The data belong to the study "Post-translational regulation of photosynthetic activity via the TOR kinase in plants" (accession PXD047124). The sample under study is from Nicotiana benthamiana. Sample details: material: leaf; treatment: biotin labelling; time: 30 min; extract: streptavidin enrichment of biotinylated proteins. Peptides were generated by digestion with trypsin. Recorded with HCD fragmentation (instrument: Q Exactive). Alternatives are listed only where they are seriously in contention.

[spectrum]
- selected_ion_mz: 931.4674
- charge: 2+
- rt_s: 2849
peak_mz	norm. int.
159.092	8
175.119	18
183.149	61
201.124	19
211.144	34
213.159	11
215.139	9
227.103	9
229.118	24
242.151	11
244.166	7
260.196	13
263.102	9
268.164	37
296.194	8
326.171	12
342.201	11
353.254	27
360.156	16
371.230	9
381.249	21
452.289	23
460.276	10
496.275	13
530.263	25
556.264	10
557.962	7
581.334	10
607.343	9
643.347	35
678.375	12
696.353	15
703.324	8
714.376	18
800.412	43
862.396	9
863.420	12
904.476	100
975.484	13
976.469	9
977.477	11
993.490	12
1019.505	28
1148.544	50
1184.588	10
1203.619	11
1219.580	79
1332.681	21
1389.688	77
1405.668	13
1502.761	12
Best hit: FDPLGLAEDPEAFAELK, probability 99%
Elemental formula: C86H128N18O28
Monoisotopic mass: 1860.9145 Da
Matched intensity: 72%
Cleavages seen: 12 of 16
Termini: one end was not made by the enzyme
Residues the ladder does not order: F1-D2, P10-E11, A14-E15, L16-K17
Fragment matches:
183.149 → internal PL-28
211.144 → internal PL
227.103 → internal PE
242.151 → internal GLA
260.196 → y2
263.102 → b2
268.164 → internal PLG
326.171 → internal DPL
360.156 → b3
371.230 → y3-18
381.249 → internal PLGL
452.289 → internal PLGLA
460.276 → y4
530.263 → b5
607.343 → y5
643.347 → b6
678.375 → y6
714.376 → b7
800.412 → y15^2+
904.476 → y8
1019.505 → y9
1148.544 → y10
1219.580 → y11
1332.681 → y12
1389.688 → y13
1502.761 → y14